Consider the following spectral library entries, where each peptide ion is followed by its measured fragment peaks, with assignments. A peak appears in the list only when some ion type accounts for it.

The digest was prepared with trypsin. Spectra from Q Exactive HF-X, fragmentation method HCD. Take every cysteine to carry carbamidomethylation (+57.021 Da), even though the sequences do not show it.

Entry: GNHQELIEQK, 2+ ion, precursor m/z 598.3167
```text
110.074(45) [H immonium]
129.104(100) [y1-H2O]
130.088(15) [y1-NH3]
147.115(35) [y1]
257.164(14) [y2-H2O]
258.148(28) [y2-NH3]
275.176(25) [y2]
291.124(17) [b3-H2O]
292.107(16) [b3-NH3]
309.134(19) [b3]
386.208(16) [y3-H2O]
404.218(18) [y3]
437.193(12) [b4]
512.784(25) [y8^2]
566.239(19) [b5]
589.802(34) [prec-NH3^2]
679.324(12) [b6]
759.433(17) [y6]
792.407(21) [b7]
870.467(17) [y7-NH3]
887.497(12) [y7]
```
ID confidence: 99%

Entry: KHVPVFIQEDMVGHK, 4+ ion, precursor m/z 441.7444
```text
101.073(20) [Q immonium]
102.056(18) [E immonium]
104.055(26) [M immonium]
110.073(40) [H immonium]
120.083(100) [F immonium]
129.104(41) [y1-H2O]
130.089(14) [y1-NH3]
147.115(26) [y1]
183.115(14) [b3^2]
266.164(26) [b2]
284.176(13) [y2]
341.195(50) [y3]
347.228(14) [b3-H2O]
348.206(17) [b3-NH3]
365.234(44) [b3]
463.218(29) [y8-H2O^2]
463.715(39) [y8-NH3^2]
528.765(12) [y9^2]
544.329(89) [b5-NH3]
561.363(17) [b5]
571.315(17) [y5]
686.343(16) [y6]
708.427(22) [b6]
815.385(27) [y7]
926.420(15) [y8-NH3]
943.446(19) [y8]
```
ID confidence: 99%

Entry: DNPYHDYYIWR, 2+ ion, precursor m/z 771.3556
```text
110.073(25) [H immonium]
136.078(8) [Y immonium]
159.094(5) [W immonium]
175.121(21) [y1]
202.085(6) [a2]
212.069(5) [b2-H2O]
213.054(6) [b2-NH3]
230.080(51) [b2]
233.132(27) [internal PY-CO]
253.097(7) [internal HD]
261.127(9) [internal PY]
299.139(8) [a3]
301.133(4) [internal YH]
310.107(5) [b3-NH3]
327.134(23) [b3]
344.175(7) [y2-NH3]
361.203(14) [y2]
375.169(3) [internal NPY]
398.190(8) [internal PYH]
462.205(9) [a4]
473.171(4) [b4-NH3]
474.289(10) [y3]
490.198(5) [b4]
513.215(8) [internal PYHD]
526.759(64) [y7^2]
599.266(8) [a5]
608.292(16) [y8^2]
627.259(7) [b5]
637.354(13) [y4]
647.814(8) [y9-H2O^2]
656.818(100) [y9^2]
705.326(7) [y10-NH3^2]
713.840(22) [y10^2]
742.291(8) [b6]
762.348(7) [prec-H2O^2]
762.843(19) [prec-NH3^2]
800.421(38) [y5]
905.347(3) [b7]
915.448(61) [y6]
1052.509(80) [y7]
1068.418(5) [b8]
1215.576(23) [y8]
1312.631(16) [y9]
```
ID confidence: 99%